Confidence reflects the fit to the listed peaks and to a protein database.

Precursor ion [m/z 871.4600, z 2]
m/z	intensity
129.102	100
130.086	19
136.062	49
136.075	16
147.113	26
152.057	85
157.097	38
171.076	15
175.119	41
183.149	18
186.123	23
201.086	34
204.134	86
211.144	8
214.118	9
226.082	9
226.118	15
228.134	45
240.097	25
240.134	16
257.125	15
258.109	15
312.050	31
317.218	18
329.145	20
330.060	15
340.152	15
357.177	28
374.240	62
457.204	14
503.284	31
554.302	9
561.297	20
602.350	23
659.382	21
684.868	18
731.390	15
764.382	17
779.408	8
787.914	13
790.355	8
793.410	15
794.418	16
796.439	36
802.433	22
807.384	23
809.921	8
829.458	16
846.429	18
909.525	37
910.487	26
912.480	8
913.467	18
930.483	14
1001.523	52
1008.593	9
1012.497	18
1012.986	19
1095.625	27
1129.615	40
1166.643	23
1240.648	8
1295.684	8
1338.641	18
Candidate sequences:
#1 [+43.0058]-IAEQQKAQAEVEGLGK, confident, 99%
Modifications: carbamylation on the N-terminus; Formula: C73H124N22O27; Theoretical neutral mass: 1740.9006 Da; Share of listed intensity explained: 53%; Bonds covered: 14 of 15; From protein: Plectin (PLEC, Q15149); Neutral mass: 1740.905 Da
What each peak is:
129.102	a1
130.086	y1-17
147.113	y1
157.097	b1
186.123	y2-18
201.086	AE internal
204.134	y2
228.134	b2
240.097	EQ-18 internal
257.125	QQ internal
258.109	EQ internal
317.218	y3
329.145	AEQ internal
357.177	b3
374.240	y4
457.204	AEQQ internal
503.284	y5
602.350	y6
731.390	y7
793.410	y15(2+)
794.418	b7-18
802.433	y8
912.480	y9-18
913.467	y9-17
930.483	y9
1001.523	y10
1129.615	y11
1240.648	y12-17

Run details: Species of origin: Homo sapiens. Recorded for this sample: material: lung tissue; clinical group: lung squamous cell carcinoma tumor; method: label-free LC-MS/MS, Q Exactive, basic reversed-phase fractionation; fraction: bRPLC fraction 05. Proteins were digested with trypsin. Fragmentation method: HCD.